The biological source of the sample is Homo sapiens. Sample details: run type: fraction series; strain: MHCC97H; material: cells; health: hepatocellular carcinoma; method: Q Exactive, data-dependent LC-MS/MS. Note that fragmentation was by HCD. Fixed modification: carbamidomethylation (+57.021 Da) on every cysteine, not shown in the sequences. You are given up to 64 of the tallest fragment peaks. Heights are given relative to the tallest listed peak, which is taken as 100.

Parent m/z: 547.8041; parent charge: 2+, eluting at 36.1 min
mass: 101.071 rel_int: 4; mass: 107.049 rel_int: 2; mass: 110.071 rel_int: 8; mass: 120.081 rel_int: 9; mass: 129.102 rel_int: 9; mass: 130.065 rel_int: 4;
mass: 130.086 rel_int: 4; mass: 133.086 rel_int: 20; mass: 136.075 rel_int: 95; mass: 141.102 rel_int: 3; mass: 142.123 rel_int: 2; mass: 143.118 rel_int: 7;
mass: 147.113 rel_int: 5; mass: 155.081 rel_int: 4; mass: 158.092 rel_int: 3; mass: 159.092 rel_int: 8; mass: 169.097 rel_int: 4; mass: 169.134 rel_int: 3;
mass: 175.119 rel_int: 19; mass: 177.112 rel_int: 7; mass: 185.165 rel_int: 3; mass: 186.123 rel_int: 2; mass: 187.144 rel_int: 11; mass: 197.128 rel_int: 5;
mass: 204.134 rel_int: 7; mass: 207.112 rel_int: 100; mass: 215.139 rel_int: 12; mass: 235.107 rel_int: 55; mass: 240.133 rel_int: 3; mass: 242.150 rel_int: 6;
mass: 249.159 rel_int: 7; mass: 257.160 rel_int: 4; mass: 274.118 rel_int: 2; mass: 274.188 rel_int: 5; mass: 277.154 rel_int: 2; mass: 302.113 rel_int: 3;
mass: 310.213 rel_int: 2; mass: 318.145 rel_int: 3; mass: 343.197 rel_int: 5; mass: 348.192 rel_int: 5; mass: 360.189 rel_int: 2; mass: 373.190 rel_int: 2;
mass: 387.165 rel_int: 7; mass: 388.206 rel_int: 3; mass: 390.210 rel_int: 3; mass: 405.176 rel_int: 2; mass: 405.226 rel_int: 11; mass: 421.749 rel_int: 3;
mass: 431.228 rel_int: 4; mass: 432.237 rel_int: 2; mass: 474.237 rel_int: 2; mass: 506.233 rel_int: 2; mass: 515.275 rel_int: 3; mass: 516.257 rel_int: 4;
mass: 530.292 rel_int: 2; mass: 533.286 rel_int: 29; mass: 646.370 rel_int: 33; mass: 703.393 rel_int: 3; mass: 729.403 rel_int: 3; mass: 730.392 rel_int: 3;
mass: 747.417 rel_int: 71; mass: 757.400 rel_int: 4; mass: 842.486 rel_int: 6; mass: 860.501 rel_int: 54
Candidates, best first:
1. AYLTIQMVR | almost certain
Mods: none; Calculated monoisotopic mass: 1093.5954 Da; Cleavages seen: 7 of 8; Protein: Ubiquitin carboxyl-terminal hydrolase 14 (USP14, P54578); Position in protein: 322-330; Taxon: Homo sapiens
What each peak is:
mass: 101.071 rel_int: 4 annotation: imm. Q; mass: 107.049 rel_int: 2 annotation: none; mass: 110.071 rel_int: 8 annotation: none; mass: 120.081 rel_int: 9 annotation: none; mass: 129.102 rel_int: 9 annotation: none; mass: 130.065 rel_int: 4 annotation: none;
mass: 130.086 rel_int: 4 annotation: none; mass: 133.086 rel_int: 20 annotation: none; mass: 136.075 rel_int: 95 annotation: imm. Y; mass: 141.102 rel_int: 3 annotation: none; mass: 142.123 rel_int: 2 annotation: none; mass: 143.118 rel_int: 7 annotation: none;
mass: 147.113 rel_int: 5 annotation: none; mass: 155.081 rel_int: 4 annotation: none; mass: 158.092 rel_int: 3 annotation: y1-NH3; mass: 159.092 rel_int: 8 annotation: none; mass: 169.097 rel_int: 4 annotation: none; mass: 169.134 rel_int: 3 annotation: none;
mass: 175.119 rel_int: 19 annotation: y1; mass: 177.112 rel_int: 7 annotation: none; mass: 185.165 rel_int: 3 annotation: none; mass: 186.123 rel_int: 2 annotation: none; mass: 187.144 rel_int: 11 annotation: internal LT-CO; mass: 197.128 rel_int: 5 annotation: internal LT-H2O;
mass: 204.134 rel_int: 7 annotation: none; mass: 207.112 rel_int: 100 annotation: a2; mass: 215.139 rel_int: 12 annotation: internal LT; mass: 235.107 rel_int: 55 annotation: b2; mass: 240.133 rel_int: 3 annotation: none; mass: 242.150 rel_int: 6 annotation: internal IQ;
mass: 249.159 rel_int: 7 annotation: internal YL-CO; mass: 257.160 rel_int: 4 annotation: y2-NH3; mass: 274.118 rel_int: 2 annotation: none; mass: 274.188 rel_int: 5 annotation: y2; mass: 277.154 rel_int: 2 annotation: internal YL; mass: 302.113 rel_int: 3 annotation: none;
mass: 310.213 rel_int: 2 annotation: none; mass: 318.145 rel_int: 3 annotation: none; mass: 343.197 rel_int: 5 annotation: internal TIQ; mass: 348.192 rel_int: 5 annotation: b3; mass: 360.189 rel_int: 2 annotation: none; mass: 373.190 rel_int: 2 annotation: internal IQM;
mass: 387.165 rel_int: 7 annotation: none; mass: 388.206 rel_int: 3 annotation: none; mass: 390.210 rel_int: 3 annotation: none; mass: 405.176 rel_int: 2 annotation: none; mass: 405.226 rel_int: 11 annotation: y3; mass: 421.749 rel_int: 3 annotation: y7-H2O++;
mass: 431.228 rel_int: 4 annotation: b4-H2O; mass: 432.237 rel_int: 2 annotation: none; mass: 474.237 rel_int: 2 annotation: internal TIQM; mass: 506.233 rel_int: 2 annotation: none; mass: 515.275 rel_int: 3 annotation: y4-H2O; mass: 516.257 rel_int: 4 annotation: y4-NH3;
mass: 530.292 rel_int: 2 annotation: none; mass: 533.286 rel_int: 29 annotation: y4; mass: 646.370 rel_int: 33 annotation: y5; mass: 703.393 rel_int: 3 annotation: none; mass: 729.403 rel_int: 3 annotation: y6-H2O; mass: 730.392 rel_int: 3 annotation: y6-NH3;
mass: 747.417 rel_int: 71 annotation: y6; mass: 757.400 rel_int: 4 annotation: none; mass: 842.486 rel_int: 6 annotation: y7-H2O; mass: 860.501 rel_int: 54 annotation: y7